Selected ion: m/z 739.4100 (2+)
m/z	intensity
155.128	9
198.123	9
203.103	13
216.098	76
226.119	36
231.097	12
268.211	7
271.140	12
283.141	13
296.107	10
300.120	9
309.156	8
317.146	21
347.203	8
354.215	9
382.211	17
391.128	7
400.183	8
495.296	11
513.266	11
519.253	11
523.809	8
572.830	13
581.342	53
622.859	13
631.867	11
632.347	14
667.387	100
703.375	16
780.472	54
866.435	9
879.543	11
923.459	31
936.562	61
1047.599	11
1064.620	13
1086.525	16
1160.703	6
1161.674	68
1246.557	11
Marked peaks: y1+ at 155.128, int(PQ-CO) at 198.123, b2+ at 216.098, int(PQ) at 226.119, y2+ at 268.211, int(PQG) at 283.141, b3-NH3+ at 300.120, b3+ at 317.146, int(PQGV) at 382.211, int(PSSQ) at 400.183, int(PQGVL) at 495.296, int(PSSQL) at 513.266, y10-H2O++ at 523.809, y11-NH3++ at 572.830, y11++ at 581.342, y12-H2O++ at 622.859, y12++ at 631.867, y6+ at 667.387, y7+ at 780.472, y8+ at 879.543, y9+ at 936.562, y10-NH3+ at 1047.599, y10+ at 1064.620, y11+ at 1161.674
Best candidate: TNTPQGVLPSSQLK[+8.0142]
P(correct): 99%
Other candidates: none in contention
Elemental formula: C57[13C]6H108N16[15N]2O22 | Precursor error: +1.8 ppm | Share of listed intensity explained: 77% | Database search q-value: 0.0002 | Taxon: Homo sapiens | Neutral mass: 1476.805 Da

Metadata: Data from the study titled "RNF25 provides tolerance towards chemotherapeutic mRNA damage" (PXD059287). This one is from Homo sapiens. Conditions of this sample: strain: HAP1; material: cells; dose: 5 µM; time: 4 hours; extract: diGly (ubiquitin remnant) peptide enrichment. Protein cleavage by trypsin. Acquisition details: instrument Q Exactive Plus, fragmentation HCD.